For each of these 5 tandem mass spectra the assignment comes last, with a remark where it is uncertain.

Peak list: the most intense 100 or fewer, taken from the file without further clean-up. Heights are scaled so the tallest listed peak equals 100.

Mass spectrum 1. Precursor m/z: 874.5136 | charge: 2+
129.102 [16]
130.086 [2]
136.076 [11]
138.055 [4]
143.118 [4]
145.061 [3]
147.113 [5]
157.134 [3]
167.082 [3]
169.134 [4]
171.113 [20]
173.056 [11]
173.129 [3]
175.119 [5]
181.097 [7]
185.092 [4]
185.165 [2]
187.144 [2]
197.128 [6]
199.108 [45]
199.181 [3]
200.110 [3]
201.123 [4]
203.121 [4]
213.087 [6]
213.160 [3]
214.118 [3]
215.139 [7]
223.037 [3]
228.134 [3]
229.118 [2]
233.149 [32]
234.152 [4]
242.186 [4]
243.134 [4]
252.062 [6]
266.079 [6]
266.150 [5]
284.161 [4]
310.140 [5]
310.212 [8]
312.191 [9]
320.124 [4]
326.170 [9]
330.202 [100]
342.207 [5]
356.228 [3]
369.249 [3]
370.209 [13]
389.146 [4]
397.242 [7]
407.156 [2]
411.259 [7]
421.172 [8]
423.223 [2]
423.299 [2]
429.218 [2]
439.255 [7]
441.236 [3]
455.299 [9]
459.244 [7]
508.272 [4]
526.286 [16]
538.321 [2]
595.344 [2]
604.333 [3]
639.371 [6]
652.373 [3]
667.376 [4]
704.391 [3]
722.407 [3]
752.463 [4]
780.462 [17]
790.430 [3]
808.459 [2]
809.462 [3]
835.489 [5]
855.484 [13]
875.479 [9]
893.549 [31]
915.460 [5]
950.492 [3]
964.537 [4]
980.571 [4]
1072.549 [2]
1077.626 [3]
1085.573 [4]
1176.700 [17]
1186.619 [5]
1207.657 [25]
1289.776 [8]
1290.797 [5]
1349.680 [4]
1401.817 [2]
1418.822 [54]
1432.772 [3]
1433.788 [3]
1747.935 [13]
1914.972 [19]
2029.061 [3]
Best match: IKNVPDILPSVIEPTL (prob. 0.99)
Organism: Nematostella vectensis
What each peak is:
167.082 → PS-H2O internal
169.134 → VP-CO internal
171.113 → PT-CO internal
181.097 → PT-H2O internal
185.092 → PS internal
185.165 → VI-CO internal
197.128 → VP internal
199.108 → PT internal
200.110 → PT internal+i
201.123 → DI-CO internal
213.087 → PD internal
213.160 → VI internal
214.118 → NV internal
215.139 → y2-H2O
229.118 → DI internal
233.149 → y2
234.152 → y2+i
242.186 → b2
243.134 → IE internal
266.150 → PSV-H2O internal
284.161 → PSV internal
312.191 → y3-H2O
326.170 → PDI internal
330.202 → y3
356.228 → b3
397.242 → LPSV internal
411.259 → ILPS internal
439.255 → PDIL internal
441.236 → y4-H2O
455.299 → b4
459.244 → y4
526.286 → PSVIE internal
667.376 → b6
752.463 → a7
780.462 → b7
809.462 → y15-NH3^2
855.484 → y8
893.549 → b8
1077.626 → b10
1176.700 → b11
1289.776 → b12
1418.822 → b13

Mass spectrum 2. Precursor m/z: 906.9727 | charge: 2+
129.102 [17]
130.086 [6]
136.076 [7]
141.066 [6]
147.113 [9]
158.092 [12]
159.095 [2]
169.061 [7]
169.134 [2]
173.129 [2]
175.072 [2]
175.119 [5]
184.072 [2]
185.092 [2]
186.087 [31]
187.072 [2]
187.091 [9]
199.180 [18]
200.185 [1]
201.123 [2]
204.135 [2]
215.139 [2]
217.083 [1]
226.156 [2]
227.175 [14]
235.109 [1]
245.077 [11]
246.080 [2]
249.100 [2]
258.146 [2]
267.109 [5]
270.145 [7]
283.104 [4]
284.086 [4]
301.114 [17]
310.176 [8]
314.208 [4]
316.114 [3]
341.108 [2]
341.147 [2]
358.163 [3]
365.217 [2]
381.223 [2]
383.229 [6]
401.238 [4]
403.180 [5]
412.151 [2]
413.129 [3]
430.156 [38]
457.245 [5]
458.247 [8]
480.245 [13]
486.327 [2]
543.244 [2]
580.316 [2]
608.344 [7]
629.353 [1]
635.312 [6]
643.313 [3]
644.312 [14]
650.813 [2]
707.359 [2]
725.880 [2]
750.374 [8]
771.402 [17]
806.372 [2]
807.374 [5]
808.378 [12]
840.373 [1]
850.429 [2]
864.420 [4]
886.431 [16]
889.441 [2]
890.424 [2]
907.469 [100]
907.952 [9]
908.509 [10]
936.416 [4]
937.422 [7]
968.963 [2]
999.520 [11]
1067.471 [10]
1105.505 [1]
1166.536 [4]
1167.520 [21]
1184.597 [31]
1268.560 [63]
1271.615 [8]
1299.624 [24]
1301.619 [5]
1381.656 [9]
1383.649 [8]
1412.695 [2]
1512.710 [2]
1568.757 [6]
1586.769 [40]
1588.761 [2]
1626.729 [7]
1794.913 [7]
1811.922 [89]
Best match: ILSSLDGQIDYKGFEK (prob. 0.99)
What each peak is:
129.102 → y1-H2O
130.086 → y1-NH3
136.076 → immonium Y
147.113 → y1
199.180 → a2
200.185 → a2+i
227.175 → b2
258.146 → y2-H2O
301.114 → DGQ internal
314.208 → b3
383.229 → b4-H2O
401.238 → b4
403.180 → SSLD internal
480.245 → y4
608.344 → y5
629.353 → b6
750.374 → y13^2
771.402 → y6
850.429 → y15^2
886.431 → y7
999.520 → y8
1184.597 → y10
1299.624 → y11
1412.695 → y12
1568.757 → y14-H2O
1586.769 → y14

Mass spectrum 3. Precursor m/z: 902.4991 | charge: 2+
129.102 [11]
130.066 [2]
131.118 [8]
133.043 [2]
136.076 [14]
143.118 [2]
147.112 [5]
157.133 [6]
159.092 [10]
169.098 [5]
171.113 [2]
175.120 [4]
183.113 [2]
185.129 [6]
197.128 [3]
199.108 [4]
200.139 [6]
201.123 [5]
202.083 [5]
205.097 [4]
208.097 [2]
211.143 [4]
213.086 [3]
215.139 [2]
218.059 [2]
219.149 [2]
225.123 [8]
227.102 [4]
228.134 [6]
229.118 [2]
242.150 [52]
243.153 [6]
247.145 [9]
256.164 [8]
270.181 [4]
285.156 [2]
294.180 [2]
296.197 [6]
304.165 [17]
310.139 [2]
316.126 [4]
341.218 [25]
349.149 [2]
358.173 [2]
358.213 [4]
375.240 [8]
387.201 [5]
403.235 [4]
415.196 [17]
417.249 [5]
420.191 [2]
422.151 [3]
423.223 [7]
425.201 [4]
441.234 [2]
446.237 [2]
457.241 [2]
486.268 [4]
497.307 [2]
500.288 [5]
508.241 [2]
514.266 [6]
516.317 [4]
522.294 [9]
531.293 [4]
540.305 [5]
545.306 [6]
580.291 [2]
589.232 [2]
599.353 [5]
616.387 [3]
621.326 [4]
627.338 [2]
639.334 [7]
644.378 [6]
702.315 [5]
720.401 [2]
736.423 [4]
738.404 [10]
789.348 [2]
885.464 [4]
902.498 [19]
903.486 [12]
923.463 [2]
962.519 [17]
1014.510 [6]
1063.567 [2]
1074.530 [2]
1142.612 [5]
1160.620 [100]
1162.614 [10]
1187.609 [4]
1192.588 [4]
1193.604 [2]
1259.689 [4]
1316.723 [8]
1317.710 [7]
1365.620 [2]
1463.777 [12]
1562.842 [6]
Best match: LQVFGVPTPETLVFEK (prob. 0.99)
Organism: Nematostella vectensis
What each peak is:
129.102 → y1-H2O
147.112 → y1
171.113 → PT-CO internal
197.128 → VP internal
199.108 → PT internal
200.139 → QV-CO internal
205.097 → FG internal
215.139 → TL internal
219.149 → VF-CO internal
225.123 → b2-NH3
227.102 → PE internal
228.134 → QV internal
242.150 → b2
243.153 → b2+i
247.145 → VF internal
304.165 → VFG internal
341.218 → b3
403.235 → VFGV internal
423.223 → y3
425.201 → PTPE internal
441.234 → PETL internal
522.294 → y4
540.305 → PETLV internal
545.306 → b5
639.334 → PTPETL internal
644.378 → b6
736.423 → y6
902.498 → parent^2
962.519 → y8
1063.567 → y9
1142.612 → y10-H2O
1160.620 → y10
1259.689 → y11
1316.723 → y12
1463.777 → y13
1562.842 → y14

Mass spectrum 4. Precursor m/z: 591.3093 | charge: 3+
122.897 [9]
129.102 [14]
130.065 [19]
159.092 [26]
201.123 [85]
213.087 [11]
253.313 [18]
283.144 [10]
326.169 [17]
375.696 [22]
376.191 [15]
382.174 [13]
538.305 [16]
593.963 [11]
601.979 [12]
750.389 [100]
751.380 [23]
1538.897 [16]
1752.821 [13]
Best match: DLFYALWIPDLFMK (prob. 0.60) / another sequence or form (prob. 0.40)
What each peak is:
129.102 → y1-H2O
159.092 → immonium W
201.123 → a2
213.087 → PD internal
326.169 → IPD internal
375.696 → y6^2
376.191 → b3
382.174 → FYA internal
538.305 → y4
750.389 → y6

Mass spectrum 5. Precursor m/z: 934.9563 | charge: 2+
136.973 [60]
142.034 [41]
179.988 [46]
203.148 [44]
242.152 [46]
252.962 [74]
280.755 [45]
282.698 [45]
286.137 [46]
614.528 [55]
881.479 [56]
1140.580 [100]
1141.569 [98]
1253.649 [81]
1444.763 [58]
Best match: DIGDSQIGAMLMAMFLR (prob. 0.90)
Organism: Nematostella vectensis
What each peak is:
242.152 → IGA internal
286.137 → b3
881.479 → y7
1140.580 → y10
1253.649 → y11

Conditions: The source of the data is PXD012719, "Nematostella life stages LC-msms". Derived from Nematostella vectensis. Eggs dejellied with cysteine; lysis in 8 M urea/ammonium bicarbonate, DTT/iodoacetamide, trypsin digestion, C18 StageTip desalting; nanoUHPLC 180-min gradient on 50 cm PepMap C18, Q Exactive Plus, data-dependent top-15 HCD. The proteins had been digested by trypsin. Fragments with a clear isotope pattern were recalculated as singly charged ions.